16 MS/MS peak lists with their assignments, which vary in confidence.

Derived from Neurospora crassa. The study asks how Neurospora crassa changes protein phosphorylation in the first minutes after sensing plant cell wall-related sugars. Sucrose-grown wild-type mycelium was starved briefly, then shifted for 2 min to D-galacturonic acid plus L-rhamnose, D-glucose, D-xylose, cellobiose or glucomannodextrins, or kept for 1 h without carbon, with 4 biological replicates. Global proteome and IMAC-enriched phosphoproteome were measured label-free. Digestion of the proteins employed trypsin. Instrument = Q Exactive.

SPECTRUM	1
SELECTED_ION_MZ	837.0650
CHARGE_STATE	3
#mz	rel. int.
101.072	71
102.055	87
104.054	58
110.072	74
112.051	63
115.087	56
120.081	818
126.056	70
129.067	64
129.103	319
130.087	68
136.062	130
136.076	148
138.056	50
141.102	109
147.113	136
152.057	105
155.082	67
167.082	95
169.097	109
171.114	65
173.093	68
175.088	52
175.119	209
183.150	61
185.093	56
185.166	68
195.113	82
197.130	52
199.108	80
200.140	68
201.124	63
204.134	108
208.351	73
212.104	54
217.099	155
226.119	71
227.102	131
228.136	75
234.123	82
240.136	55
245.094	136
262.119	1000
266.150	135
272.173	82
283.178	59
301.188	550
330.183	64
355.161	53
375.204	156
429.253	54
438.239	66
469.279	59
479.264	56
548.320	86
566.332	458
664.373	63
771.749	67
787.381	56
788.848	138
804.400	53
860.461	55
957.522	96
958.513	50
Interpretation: FNIVDYSINPDRSSS(+79.97)PAPPAPGK (65%); alternatively FNIVDYSINPDRSS(+79.97)SPAPPAPGK (10%); alternatively FNIVDYSINPDRS(+79.97)SSPAPPAPGK (5%)
The site of the modification is ambiguous.
Protein's organism: Neurospora crassa; Observed mass: 2508.173 Da
Fragment annotation (first sequence): [(147.113, "y1"), (204.134, "y2"), (301.188, "y3"), (469.279, "y5"), (566.332, "y6"), (262.119, "b2"), (375.204, "b3"), (129.103, "y1-H2O"), (130.087, "y1-NH3"), (283.178, "y3-H2O"), (245.094, "b2-NH3"), (234.123, "a2"), (804.400, "precursor-H3PO4^3"), (141.102, "PA-CO internal"), (155.082, "PG internal"), (169.097, "PA internal"), (195.113, "PP internal"), (200.140, "NI-CO internal"), (201.124, "SI internal"), (212.104, "NP internal"), (226.119, "APG internal"), (228.136, "NI internal"), (266.150, "PAP internal"), (120.081, "Imm-F"), (136.076, "Imm-Y")]

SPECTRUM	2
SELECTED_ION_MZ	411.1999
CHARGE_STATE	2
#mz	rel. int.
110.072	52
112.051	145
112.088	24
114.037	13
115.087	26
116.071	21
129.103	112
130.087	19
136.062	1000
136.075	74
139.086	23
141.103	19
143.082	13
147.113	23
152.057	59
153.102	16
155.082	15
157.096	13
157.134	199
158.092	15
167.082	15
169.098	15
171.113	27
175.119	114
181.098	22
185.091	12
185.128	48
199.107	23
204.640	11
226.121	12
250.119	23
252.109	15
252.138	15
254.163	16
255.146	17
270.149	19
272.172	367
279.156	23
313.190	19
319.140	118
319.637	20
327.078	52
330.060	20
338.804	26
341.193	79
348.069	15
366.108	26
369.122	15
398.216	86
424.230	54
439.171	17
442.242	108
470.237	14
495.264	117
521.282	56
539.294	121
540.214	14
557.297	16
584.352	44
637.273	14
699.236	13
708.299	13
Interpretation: LAPTS(+79.97)PR (99%)
Theoretical neutral mass: 820.3844 Da; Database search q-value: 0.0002; Protein's organism: Neurospora crassa; Observed mass: 820.385 Da
Fragment annotation: [(175.119, "y1"), (272.172, "y2"), (439.171, "y3"), (540.214, "y4"), (637.273, "y5"), (319.140, "y5^2"), (708.299, "y6"), (185.128, "b2"), (158.092, "y1-NH3"), (254.163, "y2-H2O"), (255.146, "y2-NH3"), (341.193, "y3-H3PO4"), (442.242, "y4-H3PO4"), (539.294, "y5-H3PO4"), (270.149, "y5-H3PO4^2"), (157.134, "a2"), (366.108, "PTS(+79.97) internal"), (112.088, "Imm-R-NH3")]

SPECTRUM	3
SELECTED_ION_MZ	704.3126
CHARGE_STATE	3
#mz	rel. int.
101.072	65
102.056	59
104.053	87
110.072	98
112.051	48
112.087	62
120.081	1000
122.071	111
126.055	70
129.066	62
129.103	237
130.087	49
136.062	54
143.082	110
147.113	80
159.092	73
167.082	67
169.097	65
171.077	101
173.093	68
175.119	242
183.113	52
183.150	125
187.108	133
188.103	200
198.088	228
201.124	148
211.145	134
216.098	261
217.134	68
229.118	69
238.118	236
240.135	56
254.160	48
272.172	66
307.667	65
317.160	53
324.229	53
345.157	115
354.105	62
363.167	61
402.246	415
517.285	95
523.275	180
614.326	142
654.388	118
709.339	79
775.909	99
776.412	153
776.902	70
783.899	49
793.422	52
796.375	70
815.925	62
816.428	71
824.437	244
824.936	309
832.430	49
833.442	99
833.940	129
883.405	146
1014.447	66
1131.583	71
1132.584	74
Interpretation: ATT(+79.97)MPLLTSTMSSGEPNHR (35%); alternatively ATTMPLLTS(+79.97)TMSSGEPNHR (25%); alternatively ATTMPLLT(+79.97)STMSSGEPNHR (15%); alternatively ATTMPLLTST(+79.97)MSSGEPNHR (10%)
The site of the modification is ambiguous.
Protein's organism: Neurospora crassa; Observed mass: 2109.916 Da
Fragment annotation (first sequence): [(175.119, "y1"), (523.275, "y4"), (709.339, "y6"), (796.375, "y7"), (883.405, "y8"), (1014.447, "y9"), (173.093, "b2"), (354.105, "b3"), (102.056, "Imm-E"), (104.053, "Imm-M"), (110.072, "Imm-H"), (112.087, "Imm-R-NH3")]

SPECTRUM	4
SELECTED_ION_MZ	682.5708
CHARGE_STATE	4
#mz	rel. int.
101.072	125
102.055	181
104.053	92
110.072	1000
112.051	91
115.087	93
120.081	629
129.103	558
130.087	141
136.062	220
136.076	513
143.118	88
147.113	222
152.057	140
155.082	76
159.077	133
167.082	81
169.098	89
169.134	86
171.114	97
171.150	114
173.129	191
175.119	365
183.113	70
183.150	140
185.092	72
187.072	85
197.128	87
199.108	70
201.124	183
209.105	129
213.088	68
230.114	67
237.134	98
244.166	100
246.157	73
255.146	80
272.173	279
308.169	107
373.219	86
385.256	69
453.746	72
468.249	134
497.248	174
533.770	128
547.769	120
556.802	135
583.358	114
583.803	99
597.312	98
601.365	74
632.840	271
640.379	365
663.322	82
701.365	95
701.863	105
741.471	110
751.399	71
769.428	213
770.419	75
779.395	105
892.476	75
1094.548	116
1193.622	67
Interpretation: DAART(+79.97)PS(+79.97)PTGIVHAVSTHEGPITPR (80%); alternatively DAART(+79.97)PSPT(+79.97)GIVHAVSTHEGPITPR (10%)
The site of the modification is ambiguous.
Protein's organism: Neurospora crassa; Observed mass: 2726.254 Da
Fragment annotation (first sequence): [(175.119, "y1"), (272.173, "y2"), (373.219, "y3"), (583.358, "y5"), (640.379, "y6"), (769.428, "y7"), (453.746, "y8^2"), (1094.548, "y10"), (1193.622, "y11"), (597.312, "y11^2"), (632.840, "y12^2"), (701.365, "y13^2"), (187.072, "b2"), (255.146, "y2-NH3"), (751.399, "y7-H2O"), (497.248, "b5-H3PO4"), (159.077, "a2"), (230.114, "a3"), (102.055, "Imm-E"), (110.072, "Imm-H"), (701.863, "y13^2 M+1")]

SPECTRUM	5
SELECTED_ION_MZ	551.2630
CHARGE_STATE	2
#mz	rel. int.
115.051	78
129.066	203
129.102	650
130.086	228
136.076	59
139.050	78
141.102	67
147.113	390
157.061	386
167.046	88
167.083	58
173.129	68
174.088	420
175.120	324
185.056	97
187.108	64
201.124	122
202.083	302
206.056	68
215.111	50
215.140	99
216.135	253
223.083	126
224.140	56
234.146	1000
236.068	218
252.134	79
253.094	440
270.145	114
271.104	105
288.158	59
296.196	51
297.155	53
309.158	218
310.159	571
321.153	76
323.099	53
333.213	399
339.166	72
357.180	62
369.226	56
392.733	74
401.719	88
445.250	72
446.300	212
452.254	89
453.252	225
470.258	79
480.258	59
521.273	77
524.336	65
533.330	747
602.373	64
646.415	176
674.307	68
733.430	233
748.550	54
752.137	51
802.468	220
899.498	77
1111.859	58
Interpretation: NSS(+79.97)SLSLVSK (80%); alternatively NSSS(+79.97)LSLVSK (15%)
The site of the modification is ambiguous.
Protein's organism: Neurospora crassa; Observed mass: 1100.511 Da
Fragment annotation (first sequence): [(147.113, "y1"), (234.146, "y2"), (333.213, "y3"), (446.300, "y4"), (533.330, "y5"), (646.415, "y6"), (202.083, "b2"), (129.102, "y1-H2O"), (130.086, "y1-NH3"), (216.135, "y2-H2O"), (802.468, "y8-H3PO4"), (445.250, "y9-H3PO4^2"), (185.056, "b2-NH3"), (271.104, "b3-H3PO4"), (174.088, "a2"), (173.129, "SL-CO internal"), (187.108, "VS internal"), (201.124, "SL internal"), (270.145, "SLS-H2O internal"), (288.158, "SLS internal")]

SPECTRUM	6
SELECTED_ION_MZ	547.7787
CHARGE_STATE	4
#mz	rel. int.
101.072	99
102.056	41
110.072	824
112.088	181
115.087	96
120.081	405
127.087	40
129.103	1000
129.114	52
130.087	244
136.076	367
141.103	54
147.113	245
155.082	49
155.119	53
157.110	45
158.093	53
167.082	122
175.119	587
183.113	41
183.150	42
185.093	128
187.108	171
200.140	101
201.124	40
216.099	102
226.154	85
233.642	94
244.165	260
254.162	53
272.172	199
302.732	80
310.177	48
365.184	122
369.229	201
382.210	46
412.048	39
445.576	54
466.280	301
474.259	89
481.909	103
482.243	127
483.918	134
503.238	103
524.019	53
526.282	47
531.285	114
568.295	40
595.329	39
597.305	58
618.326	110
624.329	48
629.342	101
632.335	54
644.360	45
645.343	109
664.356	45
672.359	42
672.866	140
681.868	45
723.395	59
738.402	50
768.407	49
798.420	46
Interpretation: KPSISHTQRPMVIQSSS(+79.97)PK (40%); alternatively KPSISHTQRPMVIQS(+79.97)SSPK (30%); alternatively KPSISHTQRPMVIQSS(+79.97)SPK (20%)
The site of the modification is ambiguous.
Protein's organism: Neurospora crassa; Observed mass: 2187.086 Da
Fragment annotation (first sequence): [(147.113, "y1"), (244.165, "y2"), (226.154, "b2"), (632.335, "b11^2"), (681.868, "b12^2"), (738.402, "b13^2"), (129.103, "y1-H2O"), (130.087, "y1-NH3"), (672.866, "b12-H2O^2"), (101.072, "Imm-Q"), (110.072, "Imm-H"), (112.088, "Imm-R-NH3"), (129.114, "Imm-R")]

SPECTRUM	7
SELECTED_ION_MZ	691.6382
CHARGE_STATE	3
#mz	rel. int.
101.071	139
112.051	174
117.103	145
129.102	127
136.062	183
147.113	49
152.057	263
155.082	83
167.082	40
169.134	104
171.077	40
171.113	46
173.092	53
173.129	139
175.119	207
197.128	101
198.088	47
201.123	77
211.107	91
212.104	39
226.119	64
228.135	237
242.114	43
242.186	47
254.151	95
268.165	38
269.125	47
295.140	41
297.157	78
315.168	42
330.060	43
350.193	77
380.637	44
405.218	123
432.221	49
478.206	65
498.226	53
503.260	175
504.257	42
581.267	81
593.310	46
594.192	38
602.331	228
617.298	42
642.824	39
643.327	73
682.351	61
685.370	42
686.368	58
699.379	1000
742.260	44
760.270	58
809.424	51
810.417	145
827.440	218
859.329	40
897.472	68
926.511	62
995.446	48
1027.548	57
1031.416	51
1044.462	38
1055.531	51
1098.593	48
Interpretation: TS(+79.97)AANS(+79.97)PSVATVQPVAQER (60%); alternatively T(+79.97)SAANS(+79.97)PSVATVQPVAQER (25%); alternatively TSAANS(+79.97)PS(+79.97)VATVQPVAQER (10%); alternatively TS(+79.97)AANSPS(+79.97)VATVQPVAQER (5%)
The site of the modification is ambiguous.
Protein's organism: Neurospora crassa; Observed mass: 2071.893 Da
Fragment annotation (first sequence): [(175.119, "y1"), (432.221, "y3"), (503.260, "y4"), (602.331, "y5"), (699.379, "y6"), (350.193, "y6^2"), (827.440, "y7"), (926.511, "y8"), (1027.548, "y9"), (1098.593, "y10"), (682.351, "y6-NH3"), (809.424, "y7-H2O"), (810.417, "y7-NH3"), (405.218, "y7-H2O^2"), (171.077, "b2-H3PO4"), (242.114, "b3-H3PO4"), (594.192, "b6-H3PO4"), (155.082, "AT-H2O internal"), (169.134, "PV-CO internal"), (171.113, "VA internal"), (173.092, "AT internal"), (173.129, "TV-CO internal"), (197.128, "PV internal"), (201.123, "TV internal"), (226.119, "QP internal"), (228.135, "VQ internal"), (268.165, "PVA internal"), (101.071, "Imm-Q")]

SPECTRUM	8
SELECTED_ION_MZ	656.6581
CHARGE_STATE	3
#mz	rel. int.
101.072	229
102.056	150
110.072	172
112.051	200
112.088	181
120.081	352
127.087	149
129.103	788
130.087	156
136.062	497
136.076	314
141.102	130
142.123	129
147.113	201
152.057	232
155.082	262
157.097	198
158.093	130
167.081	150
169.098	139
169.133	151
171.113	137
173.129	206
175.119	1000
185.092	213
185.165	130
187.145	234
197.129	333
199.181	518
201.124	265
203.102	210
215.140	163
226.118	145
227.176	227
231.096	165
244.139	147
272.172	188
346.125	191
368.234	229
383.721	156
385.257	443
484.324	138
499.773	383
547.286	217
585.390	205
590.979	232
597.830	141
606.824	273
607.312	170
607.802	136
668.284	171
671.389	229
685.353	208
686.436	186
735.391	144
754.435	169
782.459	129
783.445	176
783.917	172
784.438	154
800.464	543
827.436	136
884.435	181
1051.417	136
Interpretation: RSS(+79.97)TGVDGQTVNTTVPIR (45%); alternatively RSST(+79.97)GVDGQTVNTTVPIR (25%); alternatively RS(+79.97)STGVDGQTVNTTVPIR (15%)
The site of the modification is ambiguous.
Protein's organism: Neurospora crassa; Observed mass: 1966.952 Da
Fragment annotation (first sequence): [(175.119, "y1"), (385.257, "y3"), (484.324, "y4"), (800.464, "y7"), (244.139, "b2"), (668.284, "b6"), (158.093, "y1-NH3"), (368.234, "y3-NH3"), (782.459, "y7-H2O"), (783.445, "y7-NH3"), (1051.417, "b10-H2O"), (101.072, "Imm-Q"), (112.088, "Imm-R-NH3")]

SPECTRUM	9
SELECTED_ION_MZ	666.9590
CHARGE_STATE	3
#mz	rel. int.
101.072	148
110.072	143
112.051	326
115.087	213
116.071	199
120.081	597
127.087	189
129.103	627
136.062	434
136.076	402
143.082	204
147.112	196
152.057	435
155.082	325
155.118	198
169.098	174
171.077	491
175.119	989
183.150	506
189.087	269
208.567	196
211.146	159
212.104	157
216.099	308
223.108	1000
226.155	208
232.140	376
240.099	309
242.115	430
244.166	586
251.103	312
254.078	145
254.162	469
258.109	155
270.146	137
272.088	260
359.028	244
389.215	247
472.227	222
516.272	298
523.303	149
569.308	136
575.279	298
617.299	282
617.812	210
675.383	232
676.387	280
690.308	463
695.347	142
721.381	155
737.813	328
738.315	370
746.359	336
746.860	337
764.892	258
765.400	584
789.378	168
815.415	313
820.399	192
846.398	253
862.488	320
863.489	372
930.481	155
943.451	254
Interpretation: RPSAMS(+79.97)TSTGPGVDADVDR (40%); alternatively RPS(+79.97)AMSTSTGPGVDADVDR (25%); alternatively RPSAMSTS(+79.97)TGPGVDADVDR (10%); alternatively RPSAMST(+79.97)STGPGVDADVDR (10%)
The site of the modification is ambiguous.
Protein's organism: Neurospora crassa; Observed mass: 1997.855 Da
Fragment annotation (first sequence): [(175.119, "y1"), (389.215, "y3"), (575.279, "y5"), (690.308, "y6"), (789.378, "y7"), (846.398, "y8"), (943.451, "y9"), (472.227, "y9^2"), (254.162, "b2")]

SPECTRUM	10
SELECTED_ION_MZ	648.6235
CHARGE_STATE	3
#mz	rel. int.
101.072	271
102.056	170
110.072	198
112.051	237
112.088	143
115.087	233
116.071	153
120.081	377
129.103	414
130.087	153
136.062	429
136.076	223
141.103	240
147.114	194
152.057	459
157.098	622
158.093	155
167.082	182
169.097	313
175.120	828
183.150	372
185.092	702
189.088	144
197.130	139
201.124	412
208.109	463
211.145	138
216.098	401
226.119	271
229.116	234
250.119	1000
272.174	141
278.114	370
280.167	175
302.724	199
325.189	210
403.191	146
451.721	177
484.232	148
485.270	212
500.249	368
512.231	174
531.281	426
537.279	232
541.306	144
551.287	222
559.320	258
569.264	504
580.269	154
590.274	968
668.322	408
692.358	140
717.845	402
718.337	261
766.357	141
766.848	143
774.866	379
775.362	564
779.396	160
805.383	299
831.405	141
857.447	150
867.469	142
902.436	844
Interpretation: SPINGSGGDGGYRS(+79.97)PSLSR (55%); alternatively SPINGSGGDGGYRSPS(+79.97)LSR (20%); alternatively SPINGSGGDGGYRSPSLS(+79.97)R (15%)
The site of the modification is ambiguous.
Protein's organism: Neurospora crassa; Observed mass: 1942.849 Da
Fragment annotation (first sequence): [(175.120, "y1"), (559.320, "y5"), (280.167, "y5^2"), (580.269, "y10^2"), (185.092, "b2"), (158.093, "y1-NH3"), (541.306, "y5-H2O"), (531.281, "y10-H3PO4^2"), (717.845, "y15-H3PO4^2"), (774.866, "y16-H3PO4^2"), (831.405, "y17-H3PO4^2"), (167.082, "b2-H2O"), (157.098, "a2"), (278.114, "GGY internal"), (325.189, "PIN internal"), (112.088, "Imm-R-NH3"), (136.076, "Imm-Y"), (775.362, "y16-H3PO4^2 M+1")]

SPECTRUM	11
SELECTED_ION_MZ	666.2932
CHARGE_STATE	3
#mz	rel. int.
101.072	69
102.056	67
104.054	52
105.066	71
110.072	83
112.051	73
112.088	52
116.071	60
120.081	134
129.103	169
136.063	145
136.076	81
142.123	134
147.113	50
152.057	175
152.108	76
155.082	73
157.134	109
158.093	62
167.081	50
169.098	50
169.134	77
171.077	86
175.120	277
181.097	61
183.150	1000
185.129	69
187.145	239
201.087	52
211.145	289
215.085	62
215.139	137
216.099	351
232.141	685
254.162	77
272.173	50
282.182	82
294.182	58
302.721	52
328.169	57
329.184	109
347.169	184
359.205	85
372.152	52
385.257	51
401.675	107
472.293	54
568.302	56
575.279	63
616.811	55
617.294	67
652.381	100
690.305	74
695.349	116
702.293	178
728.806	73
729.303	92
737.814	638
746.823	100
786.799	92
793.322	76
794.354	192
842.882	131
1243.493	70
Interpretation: LTPIAGSEVNDDRS(+79.97)DDGR (75%); alternatively LTPIAGS(+79.97)EVNDDRSDDGR (10%)
The site of the modification is ambiguous.
Protein's organism: Neurospora crassa; Observed mass: 1995.858 Da
Fragment annotation (first sequence): [(175.120, "y1"), (232.141, "y2"), (347.169, "y3"), (786.799, "y14^2"), (215.139, "b2"), (158.093, "y1-NH3"), (401.675, "y7-H3PO4^2"), (702.293, "y13-H3PO4^2"), (737.814, "y14-H3PO4^2"), (794.354, "y15-H3PO4^2"), (842.882, "y16-H3PO4^2"), (294.182, "b3-H2O"), (187.145, "a2"), (216.099, "AGS internal"), (282.182, "PIA internal"), (329.184, "IAGS internal"), (102.056, "Imm-E"), (112.088, "Imm-R-NH3")]

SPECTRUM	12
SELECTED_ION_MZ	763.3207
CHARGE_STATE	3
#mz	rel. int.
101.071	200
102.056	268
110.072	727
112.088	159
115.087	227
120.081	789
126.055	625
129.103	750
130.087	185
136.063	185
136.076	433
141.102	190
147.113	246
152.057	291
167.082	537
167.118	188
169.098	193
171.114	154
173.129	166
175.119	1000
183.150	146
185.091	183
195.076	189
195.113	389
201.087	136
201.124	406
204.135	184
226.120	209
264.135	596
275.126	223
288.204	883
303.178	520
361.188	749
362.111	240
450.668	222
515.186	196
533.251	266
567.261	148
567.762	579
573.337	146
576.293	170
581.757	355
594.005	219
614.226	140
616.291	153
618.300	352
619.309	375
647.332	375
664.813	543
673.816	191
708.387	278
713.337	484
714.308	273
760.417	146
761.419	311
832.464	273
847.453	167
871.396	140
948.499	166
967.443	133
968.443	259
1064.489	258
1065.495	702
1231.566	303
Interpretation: HHYDYS(+79.97)DEESLASTGIDIR (80%)
Observed mass: 2286.940 Da
Fragment annotation: [(175.119, "y1"), (288.204, "y2"), (573.337, "y5"), (761.419, "y7"), (275.126, "b2"), (450.668, "b7-H3PO4^2"), (515.186, "b8-H3PO4^2"), (102.056, "Imm-E"), (110.072, "Imm-H"), (112.088, "Imm-R-NH3"), (136.076, "Imm-Y")]

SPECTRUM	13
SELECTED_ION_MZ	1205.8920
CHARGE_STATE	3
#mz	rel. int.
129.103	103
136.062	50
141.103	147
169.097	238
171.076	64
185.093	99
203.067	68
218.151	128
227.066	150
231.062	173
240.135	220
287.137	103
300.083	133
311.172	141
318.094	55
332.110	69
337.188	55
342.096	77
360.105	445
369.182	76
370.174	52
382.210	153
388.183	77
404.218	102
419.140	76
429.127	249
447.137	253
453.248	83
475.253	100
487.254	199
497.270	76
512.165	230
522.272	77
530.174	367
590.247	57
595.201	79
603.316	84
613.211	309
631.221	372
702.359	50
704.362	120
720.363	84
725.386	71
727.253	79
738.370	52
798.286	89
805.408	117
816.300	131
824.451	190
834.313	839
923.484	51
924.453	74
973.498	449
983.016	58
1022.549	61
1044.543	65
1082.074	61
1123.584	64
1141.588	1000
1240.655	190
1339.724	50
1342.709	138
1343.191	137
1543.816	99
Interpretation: (+42.01)-SDDSTTNAPAAAAAS(+79.97)PTPAAEKEVVPAPATTQAGEAK (85%)
Theoretical neutral mass: 3614.6625 Da; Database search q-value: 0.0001; Protein's organism: Neurospora crassa; Observed mass: 3614.654 Da
Fragment annotation: [(218.151, "y2"), (404.218, "y4"), (475.253, "y5"), (603.316, "y6"), (704.362, "y7"), (805.408, "y8"), (973.498, "y10"), (487.254, "y10^2"), (1044.543, "y11"), (1141.588, "y12"), (1240.655, "y13"), (1339.724, "y14"), (983.016, "y20^2"), (1082.074, "y22^2"), (360.105, "b3"), (447.137, "b4"), (834.313, "b8"), (129.103, "y1-H2O"), (1123.584, "y12-H2O"), (1342.709, "y29-H3PO4^2"), (227.066, "b2-H2O"), (342.096, "b3-H2O"), (429.127, "b4-H2O"), (530.174, "b5-H2O"), (631.221, "b6-H2O"), (816.300, "b8-H2O"), (332.110, "a3"), (419.140, "a4"), (141.103, "AP-CO internal"), (169.097, "AP internal"), (203.067, "DS internal"), (231.062, "DD internal"), (240.135, "APA internal"), (287.137, "TNA internal"), (300.083, "DDS-H2O internal"), (311.172, "APAA internal"), (318.094, "DDS internal"), (337.188, "PAPA internal"), (382.210, "PAAAA internal"), (388.183, "TTNA internal"), (453.248, "PAAAAA internal"), (497.270, "PAAEK internal")]

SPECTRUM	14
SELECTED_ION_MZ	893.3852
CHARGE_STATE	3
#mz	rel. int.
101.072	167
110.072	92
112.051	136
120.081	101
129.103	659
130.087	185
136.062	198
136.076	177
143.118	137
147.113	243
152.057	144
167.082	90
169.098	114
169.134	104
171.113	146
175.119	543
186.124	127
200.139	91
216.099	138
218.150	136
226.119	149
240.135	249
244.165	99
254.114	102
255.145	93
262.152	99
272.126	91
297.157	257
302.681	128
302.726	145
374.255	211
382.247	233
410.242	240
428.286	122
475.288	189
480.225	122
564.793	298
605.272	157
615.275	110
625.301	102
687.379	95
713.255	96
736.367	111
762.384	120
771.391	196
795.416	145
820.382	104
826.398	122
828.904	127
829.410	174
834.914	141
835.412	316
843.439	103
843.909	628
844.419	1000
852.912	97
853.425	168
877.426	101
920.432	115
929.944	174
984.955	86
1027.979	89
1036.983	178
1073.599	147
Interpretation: GLS(+79.97)GLSQSNDASVSS(+79.97)PAAERDDAKR (50%); alternatively GLS(+79.97)GLSQSNDAS(+79.97)VSSPAAERDDAKR (20%); alternatively GLS(+79.97)GLSQSNDASVS(+79.97)SPAAERDDAKR (15%)
The site of the modification is ambiguous.
Protein's organism: Neurospora crassa; Observed mass: 2677.134 Da
Fragment annotation (first sequence): [(175.119, "y1"), (374.255, "y3"), (564.793, "y10^2"), (820.382, "y15^2"), (171.113, "b2"), (771.391, "y15-H3PO4^2"), (828.904, "y16-H3PO4^2"), (1036.983, "y20-H3PO4^2"), (240.135, "b3-H3PO4"), (297.157, "b4-H3PO4"), (410.242, "b5-H3PO4"), (826.398, "b9-H3PO4"), (143.118, "a2"), (254.114, "AAE-H2O internal"), (272.126, "AAE internal"), (101.072, "Imm-Q"), (829.410, "y16-H3PO4^2 M+1")]

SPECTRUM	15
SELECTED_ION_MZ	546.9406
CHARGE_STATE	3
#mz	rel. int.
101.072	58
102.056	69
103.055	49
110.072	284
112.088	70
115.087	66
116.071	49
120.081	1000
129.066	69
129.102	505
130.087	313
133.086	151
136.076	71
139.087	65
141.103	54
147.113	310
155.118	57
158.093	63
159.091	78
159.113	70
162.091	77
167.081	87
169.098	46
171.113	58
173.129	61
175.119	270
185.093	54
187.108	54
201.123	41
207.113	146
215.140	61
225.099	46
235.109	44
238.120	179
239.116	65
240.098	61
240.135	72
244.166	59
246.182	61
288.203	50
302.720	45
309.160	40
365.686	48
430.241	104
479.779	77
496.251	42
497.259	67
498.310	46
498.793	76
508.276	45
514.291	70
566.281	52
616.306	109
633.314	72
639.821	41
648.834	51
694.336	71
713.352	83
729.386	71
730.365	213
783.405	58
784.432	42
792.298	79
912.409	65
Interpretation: QQEKS(+79.97)PPRQSFVK (90%)
Theoretical neutral mass: 1637.7927 Da; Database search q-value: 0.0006; Protein's organism: Neurospora crassa; Observed mass: 1637.800 Da
Fragment annotation: [(147.113, "y1"), (246.182, "y2"), (479.779, "y8^2"), (129.102, "y1-H2O"), (130.087, "y1-NH3"), (514.291, "y9-H3PO4^2"), (239.116, "b2-H2O"), (240.098, "b2-NH3"), (496.251, "b4-H2O"), (101.072, "a1"), (102.056, "Imm-E"), (112.088, "Imm-R-NH3"), (120.081, "Imm-F")]

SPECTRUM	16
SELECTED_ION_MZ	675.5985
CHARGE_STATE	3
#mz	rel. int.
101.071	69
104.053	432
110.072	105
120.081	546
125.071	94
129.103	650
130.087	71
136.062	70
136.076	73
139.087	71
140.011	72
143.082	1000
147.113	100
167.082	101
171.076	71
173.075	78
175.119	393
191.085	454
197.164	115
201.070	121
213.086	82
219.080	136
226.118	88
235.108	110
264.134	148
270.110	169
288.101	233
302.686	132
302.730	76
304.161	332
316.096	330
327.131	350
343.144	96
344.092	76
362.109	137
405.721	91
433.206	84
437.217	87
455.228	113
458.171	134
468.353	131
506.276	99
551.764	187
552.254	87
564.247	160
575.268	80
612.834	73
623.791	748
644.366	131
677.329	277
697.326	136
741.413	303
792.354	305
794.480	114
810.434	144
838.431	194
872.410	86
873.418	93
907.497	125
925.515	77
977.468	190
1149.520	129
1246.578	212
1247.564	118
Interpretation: SMS(+79.97)MDFPGDGKDLMEER (80%); alternatively S(+79.97)MSMDFPGDGKDLMEER (20%)
The site of the modification is ambiguous.
Protein's organism: Neurospora crassa; Observed mass: 2023.774 Da
Fragment annotation (first sequence): [(175.119, "y1"), (304.161, "y2"), (433.206, "y3"), (564.247, "y4"), (677.329, "y5"), (792.354, "y6"), (977.468, "y8"), (1149.520, "y10"), (575.268, "y10^2"), (1246.578, "y11"), (623.791, "y11^2"), (697.326, "y12^2"), (219.080, "b2"), (201.070, "b2-H2O"), (288.101, "b3-H3PO4"), (191.085, "a2"), (270.110, "PGD internal"), (327.131, "PGDG internal"), (455.228, "PGDGK internal"), (104.053, "Imm-M"), (120.081, "Imm-F")]